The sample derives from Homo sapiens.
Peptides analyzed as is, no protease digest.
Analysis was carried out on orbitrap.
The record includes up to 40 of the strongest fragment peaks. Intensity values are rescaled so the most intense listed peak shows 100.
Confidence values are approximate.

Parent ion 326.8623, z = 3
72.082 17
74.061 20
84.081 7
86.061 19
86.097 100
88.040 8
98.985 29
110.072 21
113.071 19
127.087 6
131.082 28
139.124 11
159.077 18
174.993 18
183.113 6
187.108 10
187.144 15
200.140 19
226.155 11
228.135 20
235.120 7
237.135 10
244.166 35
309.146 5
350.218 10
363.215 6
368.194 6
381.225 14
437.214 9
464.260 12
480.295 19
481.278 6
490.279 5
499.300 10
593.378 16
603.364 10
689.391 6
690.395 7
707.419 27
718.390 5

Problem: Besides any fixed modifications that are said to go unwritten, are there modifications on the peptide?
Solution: Nope.

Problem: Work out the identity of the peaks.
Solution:
Imm-V 72.082
y1++ 74.061
Imm-K-NH3 84.081
Imm-L/I 86.097
Imm-H 110.072
a2 131.082
b2 159.077
internal-IN-CO 200.140
y2-H2O 226.155
internal-IN 228.135
internal-HP 235.120
internal-VH 237.135
y2 244.166
internal-IVH 350.218
y3-H2O 363.215
b4-H2O 368.194
y3 381.225
internal-NIVH 464.260
y4 480.295
b5-H2O 481.278
y5 593.378
y6-NH3 690.395
y6 707.419
b7-NH3 718.390

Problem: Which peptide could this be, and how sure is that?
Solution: GTINIVHPK [firm]

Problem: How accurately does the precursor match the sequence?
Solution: Using the theoretical m/z of 326.8625, one obtains an error of -0.8 ppm.

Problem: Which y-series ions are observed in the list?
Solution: y1, y2, y3, y4, y5 and y6.